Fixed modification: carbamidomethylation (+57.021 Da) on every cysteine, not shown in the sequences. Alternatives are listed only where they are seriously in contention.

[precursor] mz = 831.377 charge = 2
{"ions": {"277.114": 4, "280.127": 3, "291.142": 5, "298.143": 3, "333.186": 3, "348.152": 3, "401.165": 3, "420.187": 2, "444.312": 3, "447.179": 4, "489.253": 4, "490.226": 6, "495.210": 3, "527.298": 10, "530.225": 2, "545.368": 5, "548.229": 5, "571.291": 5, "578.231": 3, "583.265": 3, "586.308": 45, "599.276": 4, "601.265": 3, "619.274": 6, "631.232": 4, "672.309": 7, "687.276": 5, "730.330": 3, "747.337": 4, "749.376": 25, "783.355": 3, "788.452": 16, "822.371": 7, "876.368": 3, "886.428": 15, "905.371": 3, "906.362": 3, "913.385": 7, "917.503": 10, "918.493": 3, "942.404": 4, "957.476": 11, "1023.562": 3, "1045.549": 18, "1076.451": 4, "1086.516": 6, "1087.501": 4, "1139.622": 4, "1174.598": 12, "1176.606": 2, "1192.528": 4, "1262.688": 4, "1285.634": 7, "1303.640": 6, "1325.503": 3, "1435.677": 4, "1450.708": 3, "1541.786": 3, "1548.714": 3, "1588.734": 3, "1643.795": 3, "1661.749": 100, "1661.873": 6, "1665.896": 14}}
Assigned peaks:
489.253  y3+
586.308  y4+
749.376  y5+
886.428  y6+
957.476  y7+
1086.516  y8+
672.309  y10++
913.385  b9+
1076.451  b10+
599.276  y9-NH3++
687.276  b7-H2O+
822.371  p-H2O++
1661.749  p+
Sequence: GGGFEQEAHYPQWR (0.99)
Calculated mass: 1660.7383 Da | Observed mass: 1660.739 Da | Order taken from the database: G1-F4, E5-Q6, Q12-R14

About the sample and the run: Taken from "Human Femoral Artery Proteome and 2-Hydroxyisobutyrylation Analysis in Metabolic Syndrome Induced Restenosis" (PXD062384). Derived from Homo sapiens. Digested with trypsin. The peptides were measured on timsTOF Pro. Processing: isotope clusters collapsed and converted to charge 1; other peaks left as measured.